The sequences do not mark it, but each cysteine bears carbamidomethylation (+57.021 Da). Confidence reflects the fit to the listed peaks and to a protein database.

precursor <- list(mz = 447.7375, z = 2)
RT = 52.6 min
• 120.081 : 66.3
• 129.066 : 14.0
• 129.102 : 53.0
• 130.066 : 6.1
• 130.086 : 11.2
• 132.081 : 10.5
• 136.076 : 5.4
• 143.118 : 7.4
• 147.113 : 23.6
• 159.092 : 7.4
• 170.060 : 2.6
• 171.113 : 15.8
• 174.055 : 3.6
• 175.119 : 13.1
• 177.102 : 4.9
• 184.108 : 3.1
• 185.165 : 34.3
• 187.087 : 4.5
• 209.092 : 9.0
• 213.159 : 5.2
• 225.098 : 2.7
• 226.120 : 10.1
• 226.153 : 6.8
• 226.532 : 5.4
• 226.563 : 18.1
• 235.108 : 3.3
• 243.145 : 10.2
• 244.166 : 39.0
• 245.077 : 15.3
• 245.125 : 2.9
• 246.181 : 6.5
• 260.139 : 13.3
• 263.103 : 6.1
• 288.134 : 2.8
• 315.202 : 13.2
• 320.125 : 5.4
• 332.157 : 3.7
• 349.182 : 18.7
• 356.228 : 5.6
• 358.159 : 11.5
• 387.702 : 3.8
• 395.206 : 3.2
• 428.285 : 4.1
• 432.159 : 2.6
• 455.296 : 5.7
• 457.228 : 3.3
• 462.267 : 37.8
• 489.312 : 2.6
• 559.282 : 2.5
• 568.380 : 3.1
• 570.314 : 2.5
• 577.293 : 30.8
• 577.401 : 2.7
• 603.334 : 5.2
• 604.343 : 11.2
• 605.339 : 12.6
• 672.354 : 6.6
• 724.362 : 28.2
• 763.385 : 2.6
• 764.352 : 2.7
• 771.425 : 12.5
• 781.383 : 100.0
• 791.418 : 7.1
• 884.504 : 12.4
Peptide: IGFDISSR
Confidence in the match: 99%
Molecular formula: C39H63N11O13; Theoretical neutral mass: 893.4607 Da; Precursor error: -0.3 ppm; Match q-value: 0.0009; Source protein: Adenylosuccinate synthetase (purA, H9UDX1); Species: Fervidobacterium pennivorans
Fragment ions:
imm F: 120.08
a2: 143.12
b2: 171.11
y1: 175.12
FD-CO internal: 235.11
y2-NH3: 245.13
FD internal: 263.10
GFD internal: 320.13
y3-NH3: 332.16
y3: 349.18
y4: 462.27
y5-H2O: 559.28
y5: 577.29
y6: 724.36
y7-NH3: 764.35
y7: 781.38
Apparently also in the isolation window: LVNKLVDEIAPK (3+), giving y1 147.11, b2 213.16, y2 244.17, y3 315.20, y4 428.29, b4 455.30, b5 568.38, y6 672.35, y7 771.43, y8 884.50

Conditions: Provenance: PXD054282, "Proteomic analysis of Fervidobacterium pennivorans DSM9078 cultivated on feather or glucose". Species sampled: Fervidobacterium pennivorans DSM 9078. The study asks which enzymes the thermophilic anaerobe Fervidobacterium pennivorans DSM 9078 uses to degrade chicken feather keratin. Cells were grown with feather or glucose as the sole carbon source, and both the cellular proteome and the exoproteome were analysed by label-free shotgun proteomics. Recorded for this sample: strain: DSM 9078; genome: CP003260. The proteins were cleaved with trypsin. Instrument = Orbitrap Exploris 480.